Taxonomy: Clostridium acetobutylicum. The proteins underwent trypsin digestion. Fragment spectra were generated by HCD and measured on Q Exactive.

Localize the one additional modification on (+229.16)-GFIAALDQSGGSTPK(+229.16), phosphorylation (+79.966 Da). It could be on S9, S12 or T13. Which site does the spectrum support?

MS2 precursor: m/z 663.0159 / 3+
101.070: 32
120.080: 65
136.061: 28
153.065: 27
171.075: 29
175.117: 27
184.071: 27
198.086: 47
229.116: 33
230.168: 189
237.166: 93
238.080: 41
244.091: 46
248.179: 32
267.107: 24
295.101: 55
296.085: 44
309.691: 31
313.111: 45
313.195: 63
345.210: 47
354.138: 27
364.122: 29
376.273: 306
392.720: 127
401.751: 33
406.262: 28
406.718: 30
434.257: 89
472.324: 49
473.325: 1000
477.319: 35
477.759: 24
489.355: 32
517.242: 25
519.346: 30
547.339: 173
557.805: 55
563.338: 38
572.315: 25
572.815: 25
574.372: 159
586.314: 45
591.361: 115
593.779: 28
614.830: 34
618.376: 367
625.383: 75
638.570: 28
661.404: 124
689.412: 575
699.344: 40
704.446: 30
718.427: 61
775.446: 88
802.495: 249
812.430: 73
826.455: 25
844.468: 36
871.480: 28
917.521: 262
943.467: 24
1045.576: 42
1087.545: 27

S9, not S12, is consistent with y4 at 661.404, y5 at 718.427 and y6 at 775.446. Checked against y3 at 574.372, y4 at 661.404 and y6 at 775.446: S9 fits, no fit for T13. The modification is on S9: (+229.16)-GFIAALDQS(+79.97)GGSTPK(+229.16).

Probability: 0.99
Peak annotations: 101.070 is imm(Q); 120.080 is imm(F); 229.116 is internal LD; 230.168 is cleaved tag; 237.166 is y2++; 244.091 is internal DQ; 376.273 is y1; 406.262 is a2; 434.257 is b2; 473.325 is y2; 519.346 is a3; 547.339 is b3; 574.372 is y3; 618.376 is b4; 661.404 is y4; 689.412 is b5; 718.427 is y5; 775.446 is y6; 802.495 is b6; 844.468 is y7-H3PO4; 917.521 is b7; 1045.576 is b8; 1087.545 is y9-H3PO4